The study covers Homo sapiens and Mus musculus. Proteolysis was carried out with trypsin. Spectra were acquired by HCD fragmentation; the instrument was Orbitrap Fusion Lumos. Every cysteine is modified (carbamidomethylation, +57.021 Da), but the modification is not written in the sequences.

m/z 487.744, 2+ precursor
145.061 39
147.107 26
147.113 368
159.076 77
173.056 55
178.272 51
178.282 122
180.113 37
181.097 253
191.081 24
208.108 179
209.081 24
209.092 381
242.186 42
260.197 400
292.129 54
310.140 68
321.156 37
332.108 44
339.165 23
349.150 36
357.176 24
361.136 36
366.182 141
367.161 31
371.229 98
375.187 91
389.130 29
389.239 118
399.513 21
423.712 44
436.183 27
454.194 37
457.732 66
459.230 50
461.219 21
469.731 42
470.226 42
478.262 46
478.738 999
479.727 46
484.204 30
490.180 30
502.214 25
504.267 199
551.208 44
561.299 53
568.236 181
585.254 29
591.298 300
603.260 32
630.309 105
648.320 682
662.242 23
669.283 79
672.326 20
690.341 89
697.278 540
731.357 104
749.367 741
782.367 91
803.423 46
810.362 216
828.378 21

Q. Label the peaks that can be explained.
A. 478.738 is precursor-H2O 2+ | 749.367 is y7 | 648.320 is y6 | 697.278 is b7-H2O | 260.197 is y2 | 209.092 is b2-NH3 | 147.113 is y1 | 591.298 is y5 | 810.362 is b8-H2O | 504.267 is y4 | 568.236 is b6-H2O | 208.108 is b2-H2O | 389.239 is y3 | 630.309 is y6-H2O | 731.357 is y7-H2O | 371.229 is y3-H2O | 375.187 is y7 2+ | 159.076 is internal-TG | 310.140 is b3-NH3 | 423.712 is y8 2+ | 332.108 is internal-SDE | 242.186 is y2-H2O | 145.061 is internal-GS | 454.194 is b5-NH3 | 361.136 is internal-TGSD | 367.161 is b4-NH3 | 389.130 is internal-GSDE | 828.378 is b8

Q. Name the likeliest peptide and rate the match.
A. QPTGSDELK
Confidence: 0.99

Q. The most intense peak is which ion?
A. The identity of the m/z 478.738 peak is precursor-H2O 2+: the whole peptide after loss of water.

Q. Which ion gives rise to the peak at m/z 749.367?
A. Ion: y7. m/z: 749.367. Corresponds to the last 7 residues (TGSDELK), charge 1+.

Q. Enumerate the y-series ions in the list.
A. y1, y2, y3, y4, y5, y6, y7 and y8.